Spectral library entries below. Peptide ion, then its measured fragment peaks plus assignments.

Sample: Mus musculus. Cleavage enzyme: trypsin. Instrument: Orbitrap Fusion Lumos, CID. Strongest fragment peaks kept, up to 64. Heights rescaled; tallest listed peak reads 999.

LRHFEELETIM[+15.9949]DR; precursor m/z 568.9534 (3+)
290.147	76	y2
326.162	59	y5++
342.186	126	b5++
366.208	39	?
381.678	45	y6-H2O++
406.708	393	b6++
407.253	68	b3
418.206	81	?
437.183	337	y3
438.220	79	y7-H2O++
447.225	51	y7++
447.262	41	?
449.253	172	?
463.250	788	b7++
486.269	102	y4-CH4SO
498.914	44	?
500.780	62	?
503.242	41	?
509.784	100	?
513.774	81	?
518.241	38	?
524.273	37	?
527.772	999	b8++
527.977	42	?
528.305	78	?
528.640	97	?
531.290	57	?
536.252	307	?
538.963	152	?
541.616	99	?
547.617	59	p-CH4SO+++
550.268	309	y4
554.323	53	b4
556.945	126	?
557.279	142	?
562.950	173	p-H2O+++
573.293	43	?
573.627	52	?
578.296	323	b9++
609.793	60	?
625.834	159	b10-H2O++
632.340	164	?
634.839	79	b10++
644.361	63	?
651.317	770	y5
666.336	48	b5-NH3
671.289	79	?
683.366	102	b5
693.372	44	?
693.706	78	?
708.357	87	b11++
731.406	53	?
747.867	426	?
762.349	194	y6-H2O
765.870	50	b12++
780.360	567	y6
812.409	250	b6
868.942	37	?
875.432	44	y7-H2O
893.444	80	y7
925.493	153	b7
1004.477	37	y8-H2O
1022.487	48	y8
1054.538	71	b8
P(correct): 0.99

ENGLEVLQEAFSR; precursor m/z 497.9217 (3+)
162.035	25	?
175.120	27	y1
184.374	33	?
192.461	27	?
205.114	31	y3++
230.738	24	?
240.632	46	y4++
242.151	57	LQ internal
248.278	25	?
258.109	55	QE internal
258.257	27	?
262.152	182	y2
270.010	28	?
278.946	30	?
305.155	87	y5++
332.503	26	?
360.178	50	y6-H2O++
360.680	52	?
368.195	48	?
369.184	406	y6++
371.194	106	LQE internal
378.202	457	?
384.178	147	?
386.716	38	?
393.211	28	?
396.189	132	b4-H2O
409.221	999	y3
409.252	57	?
414.200	35	b4
417.215	45	y7-NH3++
425.726	433	y7++
433.226	92	?
442.232	396	LQEA internal
470.262	83	EVLQ internal
475.260	169	y8++
480.258	644	y4
485.915	387	?
488.252	38	?
488.758	84	?
491.918	99	p-H2O+++
506.753	282	?
524.257	32	?
525.233	99	b5-H2O
530.777	51	y9-H2O++
533.266	243	?
539.782	232	y9++
542.272	748	?
543.238	64	b5
609.302	855	y5
611.343	135	?
615.808	124	?
624.302	172	b6-H2O
624.837	80	y11++
625.287	91	b6-NH3
642.311	583	b6
659.324	75	?
720.339	69	y6-NH3
737.364	336	y6
755.396	273	b7
850.443	33	y7
883.456	100	b8
899.364	32	?
1012.497	120	b9
1155.504	31	?
P(correct): 0.99

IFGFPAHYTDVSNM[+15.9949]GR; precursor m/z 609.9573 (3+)
233.166	81	a2
261.161	95	b2
318.182	16	b3
355.072	26	?
413.217	10	?
437.257	49	a4
465.252	47	b4
493.221	20	y4
520.331	11	?
520.827	16	?
547.967	85	?
572.598	16	?
575.274	22	b10++
580.253	59	y5
598.846	54	?
600.293	30	?
600.794	32	?
603.666	14	?
624.809	26	b11++
655.388	30	?
668.824	10	?
673.307	11	y12-H2O++
673.804	14	y12-H2O++ M+1
679.322	16	y6
681.380	13	?
682.310	272	y12++
690.906	36	?
712.337	10	?
741.416	10	?
750.698	14	?
751.034	24	?
755.843	36	y13++
764.424	23	?
764.927	25	?
775.349	29	y14-H2O++
775.849	32	y14-NH3++
784.354	999	y14++
794.349	16	y7
799.366	11	?
807.441	17	?
813.432	12	?
821.445	28	?
857.889	140	y15++
P(correct): 0.99